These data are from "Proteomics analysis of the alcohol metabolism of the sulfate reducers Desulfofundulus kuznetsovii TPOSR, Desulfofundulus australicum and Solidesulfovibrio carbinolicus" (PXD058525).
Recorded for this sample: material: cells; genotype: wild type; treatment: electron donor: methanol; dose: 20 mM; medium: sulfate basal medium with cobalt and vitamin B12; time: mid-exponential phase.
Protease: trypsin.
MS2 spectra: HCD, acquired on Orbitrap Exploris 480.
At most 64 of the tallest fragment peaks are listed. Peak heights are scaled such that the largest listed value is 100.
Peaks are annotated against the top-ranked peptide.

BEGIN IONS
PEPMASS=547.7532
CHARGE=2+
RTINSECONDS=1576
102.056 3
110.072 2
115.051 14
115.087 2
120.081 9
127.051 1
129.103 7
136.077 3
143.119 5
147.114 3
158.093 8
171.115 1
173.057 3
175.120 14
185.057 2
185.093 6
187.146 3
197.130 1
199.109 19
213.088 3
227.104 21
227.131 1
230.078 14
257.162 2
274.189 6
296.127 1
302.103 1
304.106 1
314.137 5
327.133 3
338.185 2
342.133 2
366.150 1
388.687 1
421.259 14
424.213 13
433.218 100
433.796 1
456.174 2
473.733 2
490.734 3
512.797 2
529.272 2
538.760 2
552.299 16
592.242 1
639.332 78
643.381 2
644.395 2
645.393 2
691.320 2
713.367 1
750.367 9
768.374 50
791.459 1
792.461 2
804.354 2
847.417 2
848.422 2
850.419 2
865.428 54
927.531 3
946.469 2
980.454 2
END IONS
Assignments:
175.120: y1 +R
274.189: y2 +V
421.259: y3 +F
552.299: y4 +M
639.332: y5 +S
768.374: y6 +E
865.428: y7 +P
433.218: y7++
980.454: y8 +D
490.734: y8++
115.051: b2 +GG
230.078: b3 +D
327.133: b4 +P
456.174: b5 +E
158.093: y1-NH3
257.162: y2-NH3
750.367: y6-H2O
847.417: y7-H2O
424.213: y7-H2O++
173.057: int GD
185.093: int DP-CO
199.109: int PE-CO
213.088: int DP
227.104: int PE
296.127: int PES-H2O
314.137: int PES
342.133: int DPE
366.150: int SMF
691.320: int PESMFV
102.056: E immonium
120.081: F immonium
848.422: y7-H2O 13C
Possible identities: {"GGDPESMFVR": "99%"}
Theoretical neutral mass: 1093.4862 Da | Error: +5.1 ppm | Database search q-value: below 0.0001 | From protein: Acetyl-coenzyme A carboxylase carboxyl transferase subunits beta/alpha (C3Y92_14705, A0A4P6HMF1) | Location: 341-350